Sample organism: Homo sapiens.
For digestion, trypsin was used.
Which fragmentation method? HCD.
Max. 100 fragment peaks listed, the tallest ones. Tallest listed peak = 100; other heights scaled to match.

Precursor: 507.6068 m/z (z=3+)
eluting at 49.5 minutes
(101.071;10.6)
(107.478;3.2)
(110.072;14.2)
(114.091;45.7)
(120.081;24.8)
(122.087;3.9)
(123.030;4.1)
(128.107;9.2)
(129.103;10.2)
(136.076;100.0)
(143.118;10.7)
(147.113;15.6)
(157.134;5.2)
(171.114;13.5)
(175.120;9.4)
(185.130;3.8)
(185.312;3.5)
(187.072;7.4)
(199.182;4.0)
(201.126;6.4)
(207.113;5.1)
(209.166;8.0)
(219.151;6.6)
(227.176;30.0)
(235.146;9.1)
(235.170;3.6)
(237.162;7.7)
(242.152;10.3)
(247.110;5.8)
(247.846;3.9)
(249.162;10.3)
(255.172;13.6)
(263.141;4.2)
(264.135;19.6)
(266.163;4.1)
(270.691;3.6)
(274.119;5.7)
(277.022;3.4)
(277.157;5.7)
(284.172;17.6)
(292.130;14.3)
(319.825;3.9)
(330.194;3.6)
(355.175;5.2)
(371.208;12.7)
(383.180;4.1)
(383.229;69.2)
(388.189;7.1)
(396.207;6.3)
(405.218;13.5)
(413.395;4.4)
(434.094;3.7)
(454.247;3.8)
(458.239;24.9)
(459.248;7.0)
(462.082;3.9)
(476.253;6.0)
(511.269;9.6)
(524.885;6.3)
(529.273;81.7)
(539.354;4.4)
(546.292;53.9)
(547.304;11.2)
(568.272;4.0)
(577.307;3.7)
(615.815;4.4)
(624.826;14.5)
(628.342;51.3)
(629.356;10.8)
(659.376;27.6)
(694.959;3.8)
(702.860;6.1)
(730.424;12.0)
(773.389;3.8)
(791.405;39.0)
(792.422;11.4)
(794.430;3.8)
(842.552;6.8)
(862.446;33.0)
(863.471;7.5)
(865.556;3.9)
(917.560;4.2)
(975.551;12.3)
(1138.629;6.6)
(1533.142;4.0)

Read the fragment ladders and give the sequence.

The precursor m/z of 507.6068 at charge 3+ translates to a neutral mass of 1519.799 Da.

From a start of water plus a proton (19.018), the y ions read from the C-terminal end:
y1 147.113: +128.095 = K
y2 284.172: +137.059 = H
y3 371.208: +87.036 = S
y4 458.239: +87.031 = S
y5 529.273: +71.034 = A
y6 628.342: +99.069 = V
y7 791.405: +163.063 = Y
y8 862.446: +71.041 = A
Difference between MH+ and the last y ion: 658.36 = a stretch of undetermined residues

b ions: N-terminus first, starting mass one proton (1.007):
b? 255.172: +254.165 = a stretch of undetermined residues
b? 383.229: +128.057 = Q
b? 546.292: +163.063 = Y
b? 659.376: +113.084 = L/I
b? 730.424: +71.048 = A

Combined: [254.165]QYLAYVASSHK. These steps give only the mass of each gap. Any L could be I.

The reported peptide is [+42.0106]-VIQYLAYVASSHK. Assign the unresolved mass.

[+42.0106]-VI weighs 254.163, for the gap of 254.165.
The whole peptide comes to 1519.803 Da, against 1519.799 measured.

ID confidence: 99%
Labelled peaks:
ion	m/z
Imm-Q	101.071
Imm-H	110.072
a_1	114.091
y_1-H2O	129.103
Imm-Y	136.076
int(VA-CO)	143.118
y_1	147.113
int(LA-CO)	157.134
int(VA)	171.114
int(LA)	185.130
a_2	227.176
int(YV-CO)	235.146
b_2-H2O	237.162
int(IQ)	242.152
int(YL-CO)	249.162
b_2	255.172
int(YV)	263.141
int(QY-CO)	264.135
y_2-H2O	266.163
int(YL)	277.157
y_2	284.172
int(QY)	292.130
y_3	371.208
b_3	383.229
y_7²⁺	396.207
y_4	458.239
int(QYLA)	476.253
y_5-H2O	511.269
y_5	529.273
b_4	546.292
y_11-H2O²⁺	624.826
y_6	628.342
b_5	659.376
b_6	730.424
y_7-H2O	773.389
y_7	791.405
y_8	862.446